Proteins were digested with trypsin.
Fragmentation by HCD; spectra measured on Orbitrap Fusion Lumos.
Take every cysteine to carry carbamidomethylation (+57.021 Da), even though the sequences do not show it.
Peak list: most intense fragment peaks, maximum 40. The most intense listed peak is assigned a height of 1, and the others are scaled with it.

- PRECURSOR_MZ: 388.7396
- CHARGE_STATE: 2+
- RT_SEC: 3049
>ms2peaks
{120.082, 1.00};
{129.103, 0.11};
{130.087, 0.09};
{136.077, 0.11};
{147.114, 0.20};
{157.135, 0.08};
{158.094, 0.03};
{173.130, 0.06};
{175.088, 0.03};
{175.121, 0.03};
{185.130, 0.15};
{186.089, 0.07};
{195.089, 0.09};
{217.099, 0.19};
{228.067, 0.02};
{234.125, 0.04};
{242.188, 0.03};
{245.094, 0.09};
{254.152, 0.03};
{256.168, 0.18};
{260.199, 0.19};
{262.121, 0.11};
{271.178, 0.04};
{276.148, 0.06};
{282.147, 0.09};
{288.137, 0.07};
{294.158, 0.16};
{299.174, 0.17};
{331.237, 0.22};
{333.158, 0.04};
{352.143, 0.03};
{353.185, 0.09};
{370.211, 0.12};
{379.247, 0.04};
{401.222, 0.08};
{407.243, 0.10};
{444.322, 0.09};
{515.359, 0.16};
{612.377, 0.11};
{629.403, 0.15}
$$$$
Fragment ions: [(147.114, "y1+"), (260.199, "y2+"), (331.237, "y3+"), (444.322, "y4+"), (515.359, "y5+"), (629.403, "y6+"), (262.121, "b2+"), (333.158, "b3+"), (129.103, "y1-H2O+"), (130.087, "y1-NH3+"), (242.188, "y2-H2O+"), (612.377, "y6-NH3+"), (245.094, "b2-NH3+"), (234.125, "a2+"), (157.135, "AL-CO internal"), (158.094, "NA-CO internal"), (185.130, "AL internal"), (186.089, "NA internal"), (256.168, "ALA internal"), (299.174, "NAL internal"), (370.211, "NALA internal"), (120.082, "Imm-F")]
Proposed sequence: FNALALK (99%)
Mods: none
Molecular formula: C37H61N9O9
Theoretical neutral mass: 775.4592 Da
Error: +7.0 ppm
Cleavages seen: 6 of 6
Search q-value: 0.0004
Observed mass: 775.465 Da
Order not fixed by the main ion series: none